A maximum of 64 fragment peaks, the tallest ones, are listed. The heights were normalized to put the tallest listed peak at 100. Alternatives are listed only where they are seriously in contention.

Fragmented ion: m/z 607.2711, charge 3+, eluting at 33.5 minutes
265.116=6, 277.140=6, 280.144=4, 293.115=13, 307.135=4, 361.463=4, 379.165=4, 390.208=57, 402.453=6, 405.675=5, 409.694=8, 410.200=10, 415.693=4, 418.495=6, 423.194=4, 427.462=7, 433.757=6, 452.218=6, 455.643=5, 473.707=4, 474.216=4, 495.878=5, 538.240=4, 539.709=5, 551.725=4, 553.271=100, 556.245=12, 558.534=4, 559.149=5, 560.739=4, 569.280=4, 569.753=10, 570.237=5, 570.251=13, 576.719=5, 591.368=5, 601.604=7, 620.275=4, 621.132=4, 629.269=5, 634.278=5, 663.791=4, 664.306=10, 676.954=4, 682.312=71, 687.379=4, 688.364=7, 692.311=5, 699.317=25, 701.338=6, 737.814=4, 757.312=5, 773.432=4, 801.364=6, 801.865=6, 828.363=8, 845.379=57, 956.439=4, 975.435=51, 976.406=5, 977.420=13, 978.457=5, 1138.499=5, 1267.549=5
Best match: FAQH(+57.02)GTFEYEYSQR
Match confidence: 25%
Also possible: (+57.02)-FAQHGTFEYEYSQR (10%); anything else (65%)
The fragments leave the site open.
Measured neutral mass: 1818.791 Da
Peak labels (first sequence):
y4+	553.27
y5+	682.31
y3+	390.21
y6+	845.38
b8+	975.44
b6+	699.32
int(EY)	293.12
b9++ M+1	570.25
b9++	569.75
y5-H2O+	664.31
b7-H2O+	828.36
precursor-NH3+++	601.60
y12++ M+1	801.87
int(EY-CO)	265.12
y12++	801.36
y4++	277.14
b9+	1138.50
b10++	634.28
b10+	1267.55
b9-H2O++	560.74
y6++	423.19
int(YSQ)	379.17

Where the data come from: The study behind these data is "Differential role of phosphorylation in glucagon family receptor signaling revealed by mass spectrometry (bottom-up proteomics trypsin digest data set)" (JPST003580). The sample under study is from Homo sapiens. Experimental condition: strain: FreeStyle 293-F; material: cells; treatment: biotinylated GCGR agonist; dose: 1 µM; time: 10 min. Enzyme: trypsin.